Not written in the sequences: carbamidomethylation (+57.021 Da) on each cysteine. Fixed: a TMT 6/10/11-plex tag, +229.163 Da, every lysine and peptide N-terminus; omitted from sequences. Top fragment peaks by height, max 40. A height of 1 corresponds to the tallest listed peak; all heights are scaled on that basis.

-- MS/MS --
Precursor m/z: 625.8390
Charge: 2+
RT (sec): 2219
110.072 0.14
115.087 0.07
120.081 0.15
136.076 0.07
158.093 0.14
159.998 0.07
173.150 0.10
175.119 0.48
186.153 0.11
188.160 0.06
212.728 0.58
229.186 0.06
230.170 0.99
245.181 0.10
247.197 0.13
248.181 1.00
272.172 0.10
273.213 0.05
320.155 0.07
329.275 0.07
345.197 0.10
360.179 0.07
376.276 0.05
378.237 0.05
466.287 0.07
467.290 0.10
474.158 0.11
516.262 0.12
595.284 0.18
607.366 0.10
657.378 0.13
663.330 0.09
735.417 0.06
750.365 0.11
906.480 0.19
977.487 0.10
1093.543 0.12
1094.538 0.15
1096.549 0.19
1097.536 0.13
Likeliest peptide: DGNFSVQVR, confident, 99%
Monoisotopic mass: 1249.6618 Da
Bond coverage: 6 of 8
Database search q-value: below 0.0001
Neutral mass: 1249.663 Da
Order taken from the database: G2-N3, V6-Q7
Fragment ions:
120.081 → imm(F)
158.093 → y1-NH3
175.119 → y1
230.170 → whole tag
345.197 → b1
516.262 → b3
663.330 → b4
735.417 → y6
750.365 → b5
906.480 → y8
977.487 → b7

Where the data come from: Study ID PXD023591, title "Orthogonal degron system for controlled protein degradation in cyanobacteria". In terms of species, the sample is from Synechococcus elongatus PCC 7942 = FACHB-805. Acetone precipitation, TFE-assisted reduction/alkylation, trypsin/LysC digestion, C18 StageTip cleanup, TMT labelling and pooling; nanoLC C18 125-min gradient on Q Exactive HF-X, top-15 HCD DDA. Experimental condition: strain: PCC 7942; method: TMT labelling, nanoLC-MS/MS Q Exactive HF-X, HCD DDA; mixed conditions: uninduced, 2 h induced, 4 h induced degron system (3 replicates each). The peptides result from digestion with trypsin.